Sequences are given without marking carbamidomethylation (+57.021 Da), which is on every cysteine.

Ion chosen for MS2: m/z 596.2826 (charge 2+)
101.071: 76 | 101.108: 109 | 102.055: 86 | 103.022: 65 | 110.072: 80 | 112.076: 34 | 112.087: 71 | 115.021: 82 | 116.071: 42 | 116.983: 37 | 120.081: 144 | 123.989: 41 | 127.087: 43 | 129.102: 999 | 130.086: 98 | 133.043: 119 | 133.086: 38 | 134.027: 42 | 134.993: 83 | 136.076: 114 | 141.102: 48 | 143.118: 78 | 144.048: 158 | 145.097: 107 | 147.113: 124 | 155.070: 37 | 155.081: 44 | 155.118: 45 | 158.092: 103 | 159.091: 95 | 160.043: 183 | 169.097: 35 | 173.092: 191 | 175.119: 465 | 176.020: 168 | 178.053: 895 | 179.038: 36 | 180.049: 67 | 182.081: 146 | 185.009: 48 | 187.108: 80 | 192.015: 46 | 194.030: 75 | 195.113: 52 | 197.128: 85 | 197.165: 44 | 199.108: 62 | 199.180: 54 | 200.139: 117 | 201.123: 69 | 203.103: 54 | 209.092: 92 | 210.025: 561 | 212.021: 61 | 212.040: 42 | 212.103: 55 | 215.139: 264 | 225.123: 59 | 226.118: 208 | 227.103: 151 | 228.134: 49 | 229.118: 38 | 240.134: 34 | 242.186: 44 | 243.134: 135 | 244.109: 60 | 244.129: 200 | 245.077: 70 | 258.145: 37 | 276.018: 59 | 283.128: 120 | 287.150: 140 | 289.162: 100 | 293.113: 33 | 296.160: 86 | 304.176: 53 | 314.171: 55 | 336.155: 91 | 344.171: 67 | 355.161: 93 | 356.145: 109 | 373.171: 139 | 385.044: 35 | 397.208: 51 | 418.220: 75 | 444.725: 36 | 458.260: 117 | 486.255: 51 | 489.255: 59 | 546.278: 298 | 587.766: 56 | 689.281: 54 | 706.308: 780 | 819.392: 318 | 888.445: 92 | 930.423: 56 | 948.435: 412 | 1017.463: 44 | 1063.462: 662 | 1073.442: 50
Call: KDEICGAGWR
Est. probability: 99%
Modified residues: only the fixed ones
Chemical formula: C50H78N16O16S
Theoretical neutral mass: 1190.5502 Da
Precursor mass error: +0.3 ppm
Share of listed intensity explained: 39%
Interpreted peaks:
101.108  a1
102.055  imm. E
112.087  imm. R-NH3
133.043  imm. C(cam)
158.092  y1-NH3
159.091  imm. W
175.119  y1
226.118  b2-H2O
227.103  b2-NH3
244.129  b2
344.171  y2-NH3
355.161  b3-H2O
356.145  b3-NH3
373.171  b3
418.220  y3
458.260  a4
486.255  b4
489.255  y4
546.278  y5
587.766  p-NH3(2+)
689.281  y6-NH3
706.308  y6
819.392  y7
930.423  y8-H2O
948.435  y8
1063.462  y9

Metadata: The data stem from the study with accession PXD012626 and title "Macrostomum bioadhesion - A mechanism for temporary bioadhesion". The biological source of the sample is Macrostomum lignano. Recorded for this sample: strain: DV1; material: adhesive footprints. The protease here was trypsin. Recorded with HCD fragmentation (instrument: Q Exactive).